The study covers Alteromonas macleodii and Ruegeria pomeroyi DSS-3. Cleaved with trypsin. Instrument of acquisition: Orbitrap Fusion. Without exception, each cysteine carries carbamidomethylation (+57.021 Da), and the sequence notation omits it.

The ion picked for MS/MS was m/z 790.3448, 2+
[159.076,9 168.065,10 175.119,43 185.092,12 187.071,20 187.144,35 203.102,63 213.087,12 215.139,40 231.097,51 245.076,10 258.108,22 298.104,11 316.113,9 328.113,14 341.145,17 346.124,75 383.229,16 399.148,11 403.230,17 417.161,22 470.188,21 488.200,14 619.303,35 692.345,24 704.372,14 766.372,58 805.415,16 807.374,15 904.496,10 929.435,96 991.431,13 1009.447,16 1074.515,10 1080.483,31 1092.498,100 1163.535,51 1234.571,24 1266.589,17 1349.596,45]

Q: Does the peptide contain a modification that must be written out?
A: No, there is none to report.

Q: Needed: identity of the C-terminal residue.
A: R, that is, arginine.

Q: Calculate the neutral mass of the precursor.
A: Neutral mass = 2 × (m/z − 1.00728) = 1578.675 Da.

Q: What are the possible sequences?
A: {"TEDAAYYFSEVER": "99%"}

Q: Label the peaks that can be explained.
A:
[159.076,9[int DA-CO] 168.065,10[?] 175.119,43[y1] 185.092,12[?] 187.071,20[int DA] 187.144,35[?] 203.102,63[a2] 213.087,12[b2-H2O] 215.139,40[?] 231.097,51[b2] 245.076,10[int ED] 258.108,22[int DAA] 298.104,11[int EDA-H2O] 316.113,9[int EDA] 328.113,14[b3-H2O] 341.145,17[?] 346.124,75[b3] 383.229,16[?] 399.148,11[b4-H2O] 403.230,17[y3] 417.161,22[b4] 470.188,21[b5-H2O] 488.200,14[b5] 619.303,35[y5] 692.345,24[?] 704.372,14[?] 766.372,58[y6] 805.415,16[?] 807.374,15[?] 904.496,10[?] 929.435,96[y7] 991.431,13[?] 1009.447,16[?] 1074.515,10[?] 1080.483,31[?] 1092.498,100[y8] 1163.535,51[y9] 1234.571,24[y10] 1266.589,17[?] 1349.596,45[y11]]